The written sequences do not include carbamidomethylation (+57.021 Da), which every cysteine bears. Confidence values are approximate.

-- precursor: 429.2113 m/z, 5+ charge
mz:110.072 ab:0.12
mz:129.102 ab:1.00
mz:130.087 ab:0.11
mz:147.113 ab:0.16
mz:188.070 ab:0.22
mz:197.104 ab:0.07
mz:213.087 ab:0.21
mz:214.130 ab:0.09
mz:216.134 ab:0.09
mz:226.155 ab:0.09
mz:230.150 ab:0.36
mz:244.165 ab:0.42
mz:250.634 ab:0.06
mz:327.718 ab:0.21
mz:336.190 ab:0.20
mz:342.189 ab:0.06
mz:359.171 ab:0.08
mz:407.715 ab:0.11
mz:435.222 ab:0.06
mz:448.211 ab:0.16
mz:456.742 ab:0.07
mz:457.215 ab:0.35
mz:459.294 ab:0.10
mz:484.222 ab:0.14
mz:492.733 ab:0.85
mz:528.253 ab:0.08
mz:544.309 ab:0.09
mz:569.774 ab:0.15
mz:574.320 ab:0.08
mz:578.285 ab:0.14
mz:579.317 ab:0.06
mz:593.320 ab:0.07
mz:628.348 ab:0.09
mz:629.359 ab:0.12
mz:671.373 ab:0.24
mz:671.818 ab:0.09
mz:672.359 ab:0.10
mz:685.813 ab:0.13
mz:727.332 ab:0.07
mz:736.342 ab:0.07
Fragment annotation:
ion	m/z
y1	147.113
y2	244.165
y4	459.294
y4^2	230.150
y5	574.320
y6	671.373
y6^2	336.190
b2	214.130
b3	342.189
b4	457.215
b5	528.253
b8^2	435.222
b9^2	492.733
b11^2	569.774
b13^2	685.813
b14^2	736.342
y1-H2O	129.102
y1-NH3	130.087
y2-H2O	226.155
b2-NH3	197.104
b9-NH3^2	484.222
b14-H2O^2	727.332
int. DP	213.087
int. SK	216.134
Candidate: GRQDAGRQDPGS[Dehydrated]YTPDSKPK [0.75] or GRQDAGRQDPGSYT[Dehydrated]PDSKPK [0.15] or something unlisted [0.10]
From protein: Membrane protein MLC1 (Mlc1, Q8VHK5) | Position in protein: 22-41 | Protein's organism: Mus musculus

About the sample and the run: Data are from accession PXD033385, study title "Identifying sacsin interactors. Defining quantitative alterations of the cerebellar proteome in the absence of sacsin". The study's record names Homo sapiens and Mus musculus. The sample: strain: C57BL/6; material: cerebellum; genotype: wild type; extract: whole tissue lysate (8 M urea); method: Orbitrap Exploris 480. Enzyme: trypsin. How were the ions fragmented? By HCD.